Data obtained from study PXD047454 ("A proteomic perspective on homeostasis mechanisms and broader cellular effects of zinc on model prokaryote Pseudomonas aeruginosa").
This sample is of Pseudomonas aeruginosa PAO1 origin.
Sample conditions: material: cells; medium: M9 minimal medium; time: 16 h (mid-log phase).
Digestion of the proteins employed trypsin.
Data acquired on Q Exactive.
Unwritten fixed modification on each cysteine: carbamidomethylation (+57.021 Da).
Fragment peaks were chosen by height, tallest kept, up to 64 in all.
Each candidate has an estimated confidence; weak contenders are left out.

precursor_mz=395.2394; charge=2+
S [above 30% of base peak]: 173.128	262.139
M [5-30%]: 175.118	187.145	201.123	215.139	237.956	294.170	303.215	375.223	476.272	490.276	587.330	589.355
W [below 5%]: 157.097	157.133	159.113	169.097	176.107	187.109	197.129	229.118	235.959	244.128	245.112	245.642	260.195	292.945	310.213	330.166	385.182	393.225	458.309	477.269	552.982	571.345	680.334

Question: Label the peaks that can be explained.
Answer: a2 (173.128), int LT-CO (187.145), int LT-H2O (197.129), b2 (201.123), int LT (215.139), int ID (229.118), y2-H2O (244.128), y2-NH3 (245.112), y2 (262.139), int TID (330.166), y3 (375.223), y4 (476.272), y5-H2O (571.345), y5 (589.355)

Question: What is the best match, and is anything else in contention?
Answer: SILTIDK
Certainty: fairly high, 90%

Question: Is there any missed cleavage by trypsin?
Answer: Missed cleavages: none.

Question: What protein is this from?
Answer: HotDog ACOT-type domain-containing protein (PA0449, Q9I669), residues 139 to 145.